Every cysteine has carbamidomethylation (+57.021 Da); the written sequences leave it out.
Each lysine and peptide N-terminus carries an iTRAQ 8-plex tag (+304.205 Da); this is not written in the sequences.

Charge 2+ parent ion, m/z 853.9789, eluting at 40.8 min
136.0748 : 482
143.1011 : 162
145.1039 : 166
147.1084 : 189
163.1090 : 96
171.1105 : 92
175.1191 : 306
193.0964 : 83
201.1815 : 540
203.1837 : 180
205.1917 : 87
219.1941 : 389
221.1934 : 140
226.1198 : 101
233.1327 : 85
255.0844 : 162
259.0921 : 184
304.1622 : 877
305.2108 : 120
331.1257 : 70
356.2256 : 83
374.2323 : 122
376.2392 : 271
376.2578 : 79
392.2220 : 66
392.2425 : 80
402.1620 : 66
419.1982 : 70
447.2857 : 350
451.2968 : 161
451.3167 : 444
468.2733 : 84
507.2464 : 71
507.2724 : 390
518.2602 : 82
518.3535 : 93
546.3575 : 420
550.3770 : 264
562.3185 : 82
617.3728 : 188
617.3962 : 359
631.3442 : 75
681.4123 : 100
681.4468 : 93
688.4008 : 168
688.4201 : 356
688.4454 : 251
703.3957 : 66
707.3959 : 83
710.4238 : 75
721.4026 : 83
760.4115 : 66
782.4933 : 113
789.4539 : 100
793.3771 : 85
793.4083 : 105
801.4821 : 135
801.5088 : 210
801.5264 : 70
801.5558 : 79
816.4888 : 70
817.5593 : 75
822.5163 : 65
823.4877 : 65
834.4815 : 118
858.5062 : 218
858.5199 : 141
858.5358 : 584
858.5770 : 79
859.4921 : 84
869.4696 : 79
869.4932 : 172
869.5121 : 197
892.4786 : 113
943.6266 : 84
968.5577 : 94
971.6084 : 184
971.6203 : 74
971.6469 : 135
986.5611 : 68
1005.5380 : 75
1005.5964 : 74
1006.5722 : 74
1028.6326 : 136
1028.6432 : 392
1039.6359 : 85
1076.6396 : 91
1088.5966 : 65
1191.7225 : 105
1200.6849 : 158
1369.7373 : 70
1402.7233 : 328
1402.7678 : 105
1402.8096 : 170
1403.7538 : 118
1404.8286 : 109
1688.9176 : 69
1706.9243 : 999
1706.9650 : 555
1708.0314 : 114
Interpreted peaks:
* 175.12 = y1
* 304.16 = y2
* 305.21 = tag ion
* 392.24 = b1
* 402.16 = y3-NH3
* 507.27 = b2
* 518.26 = y4
* 631.34 = y5
* 703.40 = b4-H2O
* 721.40 = b4
* 816.49 = b5-H2O
* 834.48 = b5
* 968.56 = y8-H2O
* 986.56 = y8
* 1200.68 = y10
Top candidate: SDITLIELVDER (confidence 90%)
Modified residues: only the fixed ones; Precursor error: +1.6 ppm; Bond coverage: 8 of 11; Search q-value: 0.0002; Measured neutral mass: 1705.943 Da; Residues whose order the peaks leave open: I3-T4, I6-E7, V9-D10

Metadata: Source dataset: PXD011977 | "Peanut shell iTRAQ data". Organism of origin: Arachis hypogaea. Digested with trypsin. Instrument for these spectra: TripleTOF 5600.